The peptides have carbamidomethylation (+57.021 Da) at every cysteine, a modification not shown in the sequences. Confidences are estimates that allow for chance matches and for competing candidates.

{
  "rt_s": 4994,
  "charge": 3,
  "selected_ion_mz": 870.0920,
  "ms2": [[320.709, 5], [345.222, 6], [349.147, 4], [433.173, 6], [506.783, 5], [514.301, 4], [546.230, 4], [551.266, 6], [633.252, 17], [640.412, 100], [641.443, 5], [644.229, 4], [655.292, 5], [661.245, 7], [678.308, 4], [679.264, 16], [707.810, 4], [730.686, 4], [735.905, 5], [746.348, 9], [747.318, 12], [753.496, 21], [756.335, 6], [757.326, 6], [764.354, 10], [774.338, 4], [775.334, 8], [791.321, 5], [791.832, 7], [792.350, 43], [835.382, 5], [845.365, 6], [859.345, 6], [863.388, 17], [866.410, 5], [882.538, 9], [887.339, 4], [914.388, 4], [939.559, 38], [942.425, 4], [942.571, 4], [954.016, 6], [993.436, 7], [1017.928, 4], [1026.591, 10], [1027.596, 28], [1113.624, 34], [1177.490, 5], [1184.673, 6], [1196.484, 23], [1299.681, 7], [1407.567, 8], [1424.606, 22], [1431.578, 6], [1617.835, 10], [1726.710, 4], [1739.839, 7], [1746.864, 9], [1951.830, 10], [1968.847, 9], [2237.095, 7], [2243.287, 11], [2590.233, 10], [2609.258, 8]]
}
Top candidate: NSFSQDIAEM[+15.9949]GLDASSGELPVVGIR (99%)
Formula: C110H178N30O41S | Theoretical neutral mass: 2607.2486 Da | Intensity explained: 59% | Measured neutral mass: 2607.254 Da
Peaks accounted for: 320.71 = y6^2+, 345.22 = y3, 349.15 = b3, 433.17 = M[+15.9949]GLD internal, 546.23 = b5-H2O, 640.41 = y6, 679.26 = b6, 753.50 = y7, 764.35 = a7, 774.34 = b7-H2O, 792.35 = b7, 863.39 = b8, 882.54 = y8, 939.56 = y9, 1026.59 = y10, 1113.62 = y11, 1196.48 = b11, 1299.68 = y13, 1407.57 = b13-NH3, 1424.61 = b13, 1726.71 = b17, 1951.83 = b19-NH3, 1968.85 = b19

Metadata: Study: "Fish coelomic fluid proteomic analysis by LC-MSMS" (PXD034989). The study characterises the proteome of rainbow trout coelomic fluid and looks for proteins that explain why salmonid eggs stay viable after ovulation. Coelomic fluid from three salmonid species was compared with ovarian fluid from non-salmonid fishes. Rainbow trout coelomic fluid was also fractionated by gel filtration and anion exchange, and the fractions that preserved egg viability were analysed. The peptides result from digestion with trypsin. For these measurements the instrument was timsTOF Pro.